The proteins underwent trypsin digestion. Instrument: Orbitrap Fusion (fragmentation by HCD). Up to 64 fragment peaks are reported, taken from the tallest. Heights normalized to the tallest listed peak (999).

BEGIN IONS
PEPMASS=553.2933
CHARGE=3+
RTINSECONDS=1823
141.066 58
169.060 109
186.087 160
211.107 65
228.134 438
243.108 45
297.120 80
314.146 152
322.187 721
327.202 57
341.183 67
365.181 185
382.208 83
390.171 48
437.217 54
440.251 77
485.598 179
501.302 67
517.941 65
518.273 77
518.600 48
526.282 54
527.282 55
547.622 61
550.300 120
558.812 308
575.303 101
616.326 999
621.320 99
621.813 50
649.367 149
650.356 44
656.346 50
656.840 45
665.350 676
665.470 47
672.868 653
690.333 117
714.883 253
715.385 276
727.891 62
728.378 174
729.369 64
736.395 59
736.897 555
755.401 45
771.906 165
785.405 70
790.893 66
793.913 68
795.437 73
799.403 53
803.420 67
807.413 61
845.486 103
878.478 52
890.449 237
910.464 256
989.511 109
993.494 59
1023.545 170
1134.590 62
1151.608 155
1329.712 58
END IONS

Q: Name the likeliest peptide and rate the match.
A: ANQIDDRPVVIDFR
Match probability: 0.99

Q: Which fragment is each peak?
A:
616.326,y10++
322.187,y2+
672.868,y11++
736.897,y12++
558.812,y9++
728.378,y12-NH3++
186.087,b2+
314.146,b3+
649.367,y5+
550.300,y4+
169.060,b2-NH3+
845.486,y7+
297.120,b3-NH3+
785.405,y13-NH3++
793.913,y13++
501.302,y8++
727.891,y12-H2O++
547.622,p-NH3+++
437.217,y3+
243.108,internal NQ
Likely interfering peptide: INVPDKVSLDGLEEK (3+, m/z 552.63): b2+ 228.134, b3+ 327.202, y5+ 575.303, y6+ 690.333, y7+ 803.420, y8+ 890.449, y9+ 989.511